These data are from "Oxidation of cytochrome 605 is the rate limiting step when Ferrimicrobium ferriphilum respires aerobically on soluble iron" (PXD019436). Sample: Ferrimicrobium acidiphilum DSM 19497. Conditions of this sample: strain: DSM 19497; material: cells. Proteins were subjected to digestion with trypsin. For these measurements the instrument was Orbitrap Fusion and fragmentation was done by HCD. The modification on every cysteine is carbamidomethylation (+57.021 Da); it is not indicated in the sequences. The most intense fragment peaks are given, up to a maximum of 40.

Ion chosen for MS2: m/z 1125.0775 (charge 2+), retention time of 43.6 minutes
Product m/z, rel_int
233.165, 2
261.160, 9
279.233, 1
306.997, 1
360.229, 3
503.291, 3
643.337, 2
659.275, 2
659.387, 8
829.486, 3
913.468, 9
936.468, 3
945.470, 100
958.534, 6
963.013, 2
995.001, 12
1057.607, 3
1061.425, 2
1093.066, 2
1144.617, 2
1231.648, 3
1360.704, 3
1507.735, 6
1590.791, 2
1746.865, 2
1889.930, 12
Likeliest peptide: FLVPGEVM[Oxidation]ESSVEGIGVLTNR - 0.99
Modified residues: oxidation on M8
Calculated mass: 2248.1409 Da
Mass error: -0.2 ppm
Matched intensity: 96%
Backbone bonds with an ion: 12 of 20
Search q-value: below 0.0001
From protein: Ureidoglycolate lyase (FEAC_00460, A0A0D8FY25)
Peak identities: 503.29 (y4+), 659.39 (y6+), 829.49 (y8+), 958.53 (y9+), 1057.61 (y10+), 1144.62 (y11+), 1231.65 (y12+), 1360.70 (y13+), 1507.74 (y14+), 1889.93 (y18+), 945.47 (y18++), 995.00 (y19++), 261.16 (b2+), 360.23 (b3+), 643.34 (b6+), 1590.79 (b15+), 1746.87 (b17+), 913.47 (y18-CH4SO++), 936.47 (y18-H2O++), 233.17 (a2+), 659.28 (int. PGEVM[Oxidation]E)